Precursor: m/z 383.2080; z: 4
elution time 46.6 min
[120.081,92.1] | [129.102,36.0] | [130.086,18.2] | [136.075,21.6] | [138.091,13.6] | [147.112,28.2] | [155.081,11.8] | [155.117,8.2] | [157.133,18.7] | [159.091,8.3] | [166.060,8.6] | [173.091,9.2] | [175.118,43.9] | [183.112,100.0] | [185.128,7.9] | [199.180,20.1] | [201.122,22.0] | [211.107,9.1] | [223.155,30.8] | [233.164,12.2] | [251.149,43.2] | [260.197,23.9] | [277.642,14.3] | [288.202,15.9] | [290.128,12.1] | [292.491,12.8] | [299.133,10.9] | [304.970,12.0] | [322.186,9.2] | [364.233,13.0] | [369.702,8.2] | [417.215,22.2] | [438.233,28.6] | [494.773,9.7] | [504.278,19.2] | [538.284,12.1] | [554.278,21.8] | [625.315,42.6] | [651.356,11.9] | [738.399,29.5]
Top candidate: EVEALLHLAHQNR
Confidence in the match: 99%
Modified residues: none
Formula: C66H108N22O20
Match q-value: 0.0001
Observed mass: 1528.803 Da
Assignments: 175.12 -> y1, 201.12 -> a2, 211.11 -> b2-H2O, 277.64 -> y4²⁺, 292.49 -> y7³⁺, 322.19 -> internal HLA, 364.23 -> internal LLH, 369.70 -> y6²⁺, 417.22 -> y3, 438.23 -> y7²⁺, 494.77 -> y8²⁺, 554.28 -> y4, 625.32 -> y5, 651.36 -> y11²⁺, 738.40 -> y6

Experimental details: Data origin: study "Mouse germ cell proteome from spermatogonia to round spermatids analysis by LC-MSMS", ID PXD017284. Derived from Mus musculus. Recorded for this sample: material: male germ cells; fraction: fraction 3. Proteins were proteolysed with trypsin. Spectra from Q Exactive HF, fragmentation method HCD.